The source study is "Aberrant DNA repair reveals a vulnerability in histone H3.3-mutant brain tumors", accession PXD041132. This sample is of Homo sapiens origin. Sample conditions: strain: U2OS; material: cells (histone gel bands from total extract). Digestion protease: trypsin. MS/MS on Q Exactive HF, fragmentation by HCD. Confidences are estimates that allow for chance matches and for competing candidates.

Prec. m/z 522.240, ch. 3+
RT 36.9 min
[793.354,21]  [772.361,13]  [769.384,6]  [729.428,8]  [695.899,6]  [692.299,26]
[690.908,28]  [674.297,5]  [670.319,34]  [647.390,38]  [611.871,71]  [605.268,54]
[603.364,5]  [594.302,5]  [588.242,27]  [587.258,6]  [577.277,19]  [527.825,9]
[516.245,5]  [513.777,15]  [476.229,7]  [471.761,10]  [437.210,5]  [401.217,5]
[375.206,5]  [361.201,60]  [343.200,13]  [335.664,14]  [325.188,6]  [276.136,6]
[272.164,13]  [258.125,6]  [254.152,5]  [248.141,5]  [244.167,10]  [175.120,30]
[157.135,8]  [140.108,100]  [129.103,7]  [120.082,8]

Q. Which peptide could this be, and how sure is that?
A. NRDSDK(prop)TDTDWR
Conf.: very likely, 90%

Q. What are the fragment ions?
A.
175.120  y_1
361.201  y_2
476.229  y_3
577.277  y_4
692.299  y_5
793.354  y_6
588.242  b_5
772.361  b_6
437.210  b_7(2+)
674.297  y_5-18

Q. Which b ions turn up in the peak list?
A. b5, b6 and b7.

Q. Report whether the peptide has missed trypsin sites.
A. missed=1; after R2.

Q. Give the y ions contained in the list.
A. y1, y2, y3, y4, y5 and y6.